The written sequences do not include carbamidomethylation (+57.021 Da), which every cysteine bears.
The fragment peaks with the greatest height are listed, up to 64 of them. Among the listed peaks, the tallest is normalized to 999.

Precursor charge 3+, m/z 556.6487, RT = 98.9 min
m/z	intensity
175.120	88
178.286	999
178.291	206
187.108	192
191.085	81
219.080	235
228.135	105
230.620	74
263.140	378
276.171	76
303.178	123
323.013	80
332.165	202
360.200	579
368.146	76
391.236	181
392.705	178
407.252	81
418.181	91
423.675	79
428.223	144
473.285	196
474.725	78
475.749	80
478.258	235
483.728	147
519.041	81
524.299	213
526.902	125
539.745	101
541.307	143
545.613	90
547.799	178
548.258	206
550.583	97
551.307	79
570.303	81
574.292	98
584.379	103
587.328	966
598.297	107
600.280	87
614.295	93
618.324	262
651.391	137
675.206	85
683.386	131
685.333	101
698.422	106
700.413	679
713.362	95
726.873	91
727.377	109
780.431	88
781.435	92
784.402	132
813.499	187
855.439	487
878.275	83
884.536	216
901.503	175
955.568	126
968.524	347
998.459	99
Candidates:
1. VADWQIAAILNIGQR | confident
Modifications: none | Chemical formula: C75H122N22O21 | Monoisotopic mass: 1666.9155 Da | Precursor error: +5.3 ppm | Bond coverage: 10 of 14 | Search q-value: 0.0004 | Species: Escherichia coli
Assigned peaks:
ion	m/z
y1	175.12
y2	303.18
y3	360.20
y4	473.29
y5	587.33
y6	700.41
y7	813.50
y7^2	407.25
y8	884.54
y9	955.57
b5	600.28
b6	713.36
b7	784.40
b8	855.44
b9	968.52
y5-NH3	570.30
y6-NH3	683.39

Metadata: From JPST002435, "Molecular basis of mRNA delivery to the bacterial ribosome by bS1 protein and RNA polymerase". Biological source: Escherichia coli. Sample details: fraction: peptide SEC fraction 11. The proteins underwent trypsin digestion. Spectra were acquired by HCD fragmentation; the instrument was Orbitrap Fusion Lumos.